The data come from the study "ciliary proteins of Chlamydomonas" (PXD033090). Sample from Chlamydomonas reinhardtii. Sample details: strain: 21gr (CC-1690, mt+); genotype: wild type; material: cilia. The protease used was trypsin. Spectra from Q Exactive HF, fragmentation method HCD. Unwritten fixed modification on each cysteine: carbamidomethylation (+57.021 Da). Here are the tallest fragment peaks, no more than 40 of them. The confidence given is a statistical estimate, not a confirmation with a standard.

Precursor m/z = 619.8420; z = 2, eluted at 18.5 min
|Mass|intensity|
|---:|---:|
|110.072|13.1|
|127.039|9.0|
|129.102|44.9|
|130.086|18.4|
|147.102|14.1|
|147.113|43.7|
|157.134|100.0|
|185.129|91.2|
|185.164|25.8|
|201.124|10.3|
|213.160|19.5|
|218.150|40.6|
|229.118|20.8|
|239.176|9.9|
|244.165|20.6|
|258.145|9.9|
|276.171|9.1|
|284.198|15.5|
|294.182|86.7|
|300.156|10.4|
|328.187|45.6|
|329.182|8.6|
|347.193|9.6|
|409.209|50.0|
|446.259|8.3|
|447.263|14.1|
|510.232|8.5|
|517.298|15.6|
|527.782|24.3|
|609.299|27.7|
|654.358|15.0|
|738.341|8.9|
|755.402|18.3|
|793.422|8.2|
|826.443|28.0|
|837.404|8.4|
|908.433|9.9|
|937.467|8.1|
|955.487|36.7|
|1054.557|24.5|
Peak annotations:
y1	147.113
y2	218.150
y3	347.193
y4	446.259
y5	517.298
y6	654.358
y7	755.402
y8	826.443
y9	955.487
y10	1054.557
y10^2	527.782
b2	185.129
b3	284.198
b8	793.422
y1-H2O	129.102
y1-NH3	130.086
y2-NH3	201.124
y3-H2O	329.182
y9-H2O	937.467
a2	157.134
int. LV-CO	185.164
int. LV	213.160
int. VE	229.118
int. VEA	300.156
imm. H	110.072
First choice: ALVEATHAVEAK (confidence 0.99)
Modifications: none
Monoisotopic mass: 1237.6667 Da
Error: +2.3 ppm
Taxon: Chlamydomonas reinhardtii
Observed mass: 1237.669 Da